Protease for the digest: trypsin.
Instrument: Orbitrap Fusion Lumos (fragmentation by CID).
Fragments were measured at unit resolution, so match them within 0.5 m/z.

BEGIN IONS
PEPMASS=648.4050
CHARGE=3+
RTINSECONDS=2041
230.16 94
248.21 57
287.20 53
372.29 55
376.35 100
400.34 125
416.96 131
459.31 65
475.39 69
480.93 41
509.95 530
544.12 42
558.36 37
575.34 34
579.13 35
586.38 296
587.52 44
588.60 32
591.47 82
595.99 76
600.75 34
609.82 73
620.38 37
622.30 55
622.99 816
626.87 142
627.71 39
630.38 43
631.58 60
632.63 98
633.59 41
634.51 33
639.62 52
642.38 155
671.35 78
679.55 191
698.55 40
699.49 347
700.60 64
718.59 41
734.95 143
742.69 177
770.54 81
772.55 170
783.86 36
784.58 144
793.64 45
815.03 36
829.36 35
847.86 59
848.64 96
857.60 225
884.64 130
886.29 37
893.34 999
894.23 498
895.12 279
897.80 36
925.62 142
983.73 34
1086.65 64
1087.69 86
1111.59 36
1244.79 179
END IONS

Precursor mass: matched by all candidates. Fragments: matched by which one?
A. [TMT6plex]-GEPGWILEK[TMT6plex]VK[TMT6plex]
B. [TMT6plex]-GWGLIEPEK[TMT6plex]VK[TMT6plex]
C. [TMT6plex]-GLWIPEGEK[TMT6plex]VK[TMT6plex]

It is C, [TMT6plex]-GLWIPEGEK[TMT6plex]VK[TMT6plex].

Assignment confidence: high, 99%
Identified fragments:
287.20	b1
372.29	a2
376.35	y1
400.34	b2
416.96	y3^2
475.39	y2
509.95	y5^2
558.36	a3
586.38	b3
587.52	b3 13C
622.99	y7^2
642.38	precursor-H2O^3
679.55	y8^2
699.49	b4
700.60	b4 13C
734.95	b9^2
772.55	y9^2
784.58	b10^2
925.62	b6
1111.59	b8
1244.79	y7